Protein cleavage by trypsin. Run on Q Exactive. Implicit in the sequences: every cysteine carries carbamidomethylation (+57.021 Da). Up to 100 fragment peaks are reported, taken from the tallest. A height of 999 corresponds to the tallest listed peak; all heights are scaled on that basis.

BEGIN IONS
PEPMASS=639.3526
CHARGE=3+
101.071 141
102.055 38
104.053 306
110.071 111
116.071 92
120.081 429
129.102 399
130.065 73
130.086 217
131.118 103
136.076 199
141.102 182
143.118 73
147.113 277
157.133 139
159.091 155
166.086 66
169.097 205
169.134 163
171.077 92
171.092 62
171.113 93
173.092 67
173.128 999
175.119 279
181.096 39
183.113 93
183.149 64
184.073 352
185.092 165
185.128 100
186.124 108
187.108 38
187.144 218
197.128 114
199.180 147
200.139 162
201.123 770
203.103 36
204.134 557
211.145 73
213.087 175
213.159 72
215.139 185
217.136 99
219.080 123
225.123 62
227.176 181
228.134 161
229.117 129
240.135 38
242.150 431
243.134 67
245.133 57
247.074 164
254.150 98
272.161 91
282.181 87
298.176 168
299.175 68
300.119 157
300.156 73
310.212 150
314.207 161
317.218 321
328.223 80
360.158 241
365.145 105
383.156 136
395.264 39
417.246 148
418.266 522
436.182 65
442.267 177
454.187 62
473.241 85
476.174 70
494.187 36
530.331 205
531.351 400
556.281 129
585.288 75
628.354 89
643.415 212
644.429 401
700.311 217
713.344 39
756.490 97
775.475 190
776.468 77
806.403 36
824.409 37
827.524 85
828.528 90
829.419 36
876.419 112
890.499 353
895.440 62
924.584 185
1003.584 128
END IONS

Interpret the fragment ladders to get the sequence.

For the precursor at m/z 639.3526 in charge state 3+, the neutral mass is 1915.036 Da.

y series, read from the C-terminus, starting from water plus a proton (19.018):
y1 147.113: +128.095 = K
y2 204.134: +57.021 = G
y3 317.218: +113.084 = L/I
y4 418.266: +101.048 = T
y5 531.351: +113.085 = L/I
y6 644.429: +113.078 = L/I
y7 775.475: +131.046 = M
y8 890.499: +115.024 = D
y9 1003.584: +113.085 = L/I
Interval from the last y ion to the full peptide (MH+): 912.46 = a stretch that the mass alone does not identify

b series, N-terminal residue first, counted from a proton (1.007):
b2 201.123: +200.116 = a gap (could be L/I + S, or T + V, in either order)
b3 314.207: +113.084 = L/I
b4 442.267: +128.060 = Q

b 442.267 plus y 1003.584 differs from the neutral mass plus two protons by 471.20 = a stretch that the mass alone does not identify

These steps get as far as <200.116>LQ<471.20>LDMLLTLGK, leaving the gaps open. L is written for L/I.

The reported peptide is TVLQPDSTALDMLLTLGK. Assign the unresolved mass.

- TV: calculated 200.116, observed 200.116
- PDSTA: calculated 471.197, observed 471.20
Total: 1915.034 Da calculated, 1915.036 Da from the precursor.

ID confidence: very high
Marked peaks:
101.071,imm. Q
104.053,imm. M
129.102,y1-H2O
130.086,y1-NH3
147.113,y1
173.128,a2
183.113,b2-H2O
186.124,y2-H2O
187.108,y2-NH3
201.123,b2
204.134,y2
254.150,internal TLG-H2O
272.161,internal TLG
300.119,internal PDS
300.156,internal ALD
310.212,internal LLT-H2O
314.207,b3
317.218,y3
328.223,internal LLT
360.158,internal LDM
418.266,y4
442.267,b4
473.241,internal LDML
531.351,y5
585.288,internal PDSTAL
644.429,y6
775.475,y7
824.409,b8-H2O
890.499,y8
1003.584,y9